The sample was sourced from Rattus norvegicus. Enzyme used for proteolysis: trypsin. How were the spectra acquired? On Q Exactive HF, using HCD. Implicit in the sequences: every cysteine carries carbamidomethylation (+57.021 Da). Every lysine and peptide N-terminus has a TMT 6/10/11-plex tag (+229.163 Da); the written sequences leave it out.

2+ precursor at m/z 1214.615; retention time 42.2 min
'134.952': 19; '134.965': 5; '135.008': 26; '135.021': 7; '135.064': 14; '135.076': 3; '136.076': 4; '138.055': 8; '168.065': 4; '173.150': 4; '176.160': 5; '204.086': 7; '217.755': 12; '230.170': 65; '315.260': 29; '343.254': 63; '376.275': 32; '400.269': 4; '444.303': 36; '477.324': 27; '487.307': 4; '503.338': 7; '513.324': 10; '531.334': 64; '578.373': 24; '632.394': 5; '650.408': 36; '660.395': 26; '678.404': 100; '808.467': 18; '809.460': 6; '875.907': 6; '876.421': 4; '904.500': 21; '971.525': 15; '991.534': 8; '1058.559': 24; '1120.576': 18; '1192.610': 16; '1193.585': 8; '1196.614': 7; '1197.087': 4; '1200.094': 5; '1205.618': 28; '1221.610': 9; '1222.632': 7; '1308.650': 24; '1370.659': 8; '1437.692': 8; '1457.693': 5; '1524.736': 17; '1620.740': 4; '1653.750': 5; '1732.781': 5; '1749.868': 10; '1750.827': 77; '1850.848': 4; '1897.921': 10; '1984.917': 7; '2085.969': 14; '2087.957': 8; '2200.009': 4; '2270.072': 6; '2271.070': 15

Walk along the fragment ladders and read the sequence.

Neutral mass 2427.215 Da (precursor m/z 1214.615, 2+).

Series: y; read from: C-terminus; start: water plus a proton (19.018):
y1 376.275: +357.257 = K(+229.16)
y2 477.324: +101.049 = T
y3 578.373: +101.049 = T
y5 808.467: +230.094 = maybe E + T, or M + V; order not shown
y6 971.525: +163.058 = Y
y7 1058.559: +87.034 = S
y8 1221.610: +163.051 = Y
y9 1308.650: +87.040 = S
y10 1437.692: +129.042 = E
y11 1524.736: +87.044 = S
y13 1750.827: +226.091 = maybe E + P; order not shown
y15 1984.917: +234.090 = maybe A + Y, or F + S; order not shown
y16 2085.969: +101.052 = T
End of the y ladder to MH+: 342.25 = L/I with the terminal +229.16

Start at 1.007 (a proton) and follow the b series from the N-terminus:
b1 343.254: +342.247 = L/I with the terminal +229.16
b2 444.303: +101.049 = T
b3 531.334: +87.031 = S
b4 678.404: +147.070 = F
b6 904.500: +226.096 = maybe E + P; order not shown
b7 991.534: +87.034 = S
b8 1120.576: +129.042 = E
b10 1370.659: +250.083 = maybe S + Y; order not shown
b11 1457.693: +87.034 = S
b12 1620.740: +163.047 = Y
b14 1850.848: +230.108 = maybe E + T, or M + V; order not shown
What is left from the last b ion to MH+ less water: 559.36 = a stretch of undetermined residues

What the steps support is LTSF[gap 226.096]SESYSY[gap 230.108]TTK; they leave the rest open. I and L are not distinguished.

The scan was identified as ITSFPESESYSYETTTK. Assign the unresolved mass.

The gap of 226.096 is PE, calculated 226.095.
The gap of 230.108 is ET, calculated 230.090.
Peptide mass: 2427.210 Da (calculated).

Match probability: 0.99
Explained peaks: 136.076 immonium Y, 230.170 intact tag, 315.260 a1, 343.254 b1, 376.275 y1, 444.303 b2, 477.324 y2, 503.338 a3, 513.324 b3-H2O, 531.334 b3, 578.373 y3, 650.408 a4, 660.395 b4-H2O, 678.404 b4, 808.467 y5, 875.907 y13++, 904.500 b6, 971.525 y6, 991.534 b7, 1058.559 y7, 1120.576 b8, 1205.618 parent-H2O++, 1221.610 y8, 1308.650 y9, 1370.659 b10, 1437.692 y10, 1457.693 b11, 1524.736 y11, 1620.740 b12, 1653.750 y12, 1750.827 y13, 1850.848 b14, 1984.917 y15, 2085.969 y16